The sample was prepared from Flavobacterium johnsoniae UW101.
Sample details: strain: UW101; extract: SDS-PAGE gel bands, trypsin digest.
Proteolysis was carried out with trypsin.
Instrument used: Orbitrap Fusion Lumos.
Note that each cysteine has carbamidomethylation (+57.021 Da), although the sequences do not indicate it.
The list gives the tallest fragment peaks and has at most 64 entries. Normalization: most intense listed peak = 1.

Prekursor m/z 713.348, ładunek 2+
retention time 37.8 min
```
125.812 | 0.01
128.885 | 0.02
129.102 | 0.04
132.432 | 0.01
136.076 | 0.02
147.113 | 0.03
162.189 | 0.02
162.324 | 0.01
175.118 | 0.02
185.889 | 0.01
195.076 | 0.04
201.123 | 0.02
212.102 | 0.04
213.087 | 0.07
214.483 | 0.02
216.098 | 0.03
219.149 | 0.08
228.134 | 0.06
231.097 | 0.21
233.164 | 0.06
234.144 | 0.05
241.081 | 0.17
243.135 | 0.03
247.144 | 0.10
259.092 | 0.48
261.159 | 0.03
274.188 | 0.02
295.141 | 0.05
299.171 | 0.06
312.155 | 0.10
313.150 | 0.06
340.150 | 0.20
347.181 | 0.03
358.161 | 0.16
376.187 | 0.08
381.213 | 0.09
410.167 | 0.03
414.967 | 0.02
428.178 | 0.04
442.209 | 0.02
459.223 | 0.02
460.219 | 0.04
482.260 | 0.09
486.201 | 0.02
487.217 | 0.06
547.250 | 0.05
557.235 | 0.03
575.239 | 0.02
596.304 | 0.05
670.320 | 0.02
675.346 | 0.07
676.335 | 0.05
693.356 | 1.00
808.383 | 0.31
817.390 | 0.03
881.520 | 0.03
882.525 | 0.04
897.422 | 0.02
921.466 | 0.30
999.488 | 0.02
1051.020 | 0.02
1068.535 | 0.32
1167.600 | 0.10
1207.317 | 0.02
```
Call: EEVFLDPNTFSK (0.99)
Formula: C65H96N14O22
Calculated mass: 1424.6824 Da
Share of listed intensity explained: 84%
Cleavages seen: 10 of 11
Species: Flavobacterium johnsoniae
Order not fixed by the main ion series: none
Identified fragments: 147.113: y1, 234.144: y2, 381.213: y3, 482.260: y4, 596.304: y5, 693.356: y6, 347.181: y6^2+, 808.383: y7, 921.466: y8, 1068.535: y9, 1167.600: y10, 259.092: b2, 358.161: b3, 129.102: y1-H2O, 675.346: y6-H2O, 676.335: y6-NH3, 241.081: b2-H2O, 340.150: b3-H2O, 487.217: b4-H2O, 231.097: a2, 212.102: internal-PN, 213.087: internal-DP, 216.098: internal-NT, 219.149: internal-VF-CO, 233.164: internal-FL-CO, 247.144: internal-VF, 261.159: internal-FL, 295.141: internal-PNT-H2O, 313.150: internal-PNT, 376.187: internal-EVF, 428.178: internal-DPNT, 460.219: internal-PNTF, 547.250: internal-PNTFS